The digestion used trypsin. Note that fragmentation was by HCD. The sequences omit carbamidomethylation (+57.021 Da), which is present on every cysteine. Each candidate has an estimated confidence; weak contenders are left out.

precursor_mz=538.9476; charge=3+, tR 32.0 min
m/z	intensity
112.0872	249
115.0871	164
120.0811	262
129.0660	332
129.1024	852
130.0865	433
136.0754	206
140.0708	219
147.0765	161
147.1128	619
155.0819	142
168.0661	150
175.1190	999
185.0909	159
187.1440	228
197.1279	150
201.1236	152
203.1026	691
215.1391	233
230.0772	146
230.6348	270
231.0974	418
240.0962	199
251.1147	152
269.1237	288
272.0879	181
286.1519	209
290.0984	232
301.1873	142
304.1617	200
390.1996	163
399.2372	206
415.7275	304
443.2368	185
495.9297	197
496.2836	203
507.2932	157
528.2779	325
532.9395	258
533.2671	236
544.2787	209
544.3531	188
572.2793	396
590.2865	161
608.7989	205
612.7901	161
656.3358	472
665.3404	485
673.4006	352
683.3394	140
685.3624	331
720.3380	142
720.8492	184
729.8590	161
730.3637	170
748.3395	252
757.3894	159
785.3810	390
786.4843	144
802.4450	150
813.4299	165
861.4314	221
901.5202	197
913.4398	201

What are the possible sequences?
ERLEQEQLERER (prob. 99%)

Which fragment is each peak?
y1+ (175.1190); y2+ (304.1617); y3++ (230.6348); y6++ (415.7275); y8++ (544.2787); y9++ (608.7989); y10++ (665.3404); y11+++ (495.9297); b2+ (286.1519); b3+ (399.2372); b4+ (528.2779); b5+ (656.3358); b6+ (785.3810); b7+ (913.4398); y3-NH3+ (443.2368); y4-NH3+ (572.2793); y5-NH3+ (685.3624); b2-NH3+ (269.1237); a6+ (757.3894); precursor-H2O+++ (532.9395); precursor-NH3+++ (533.2671); Imm-R-NH3 (112.0872)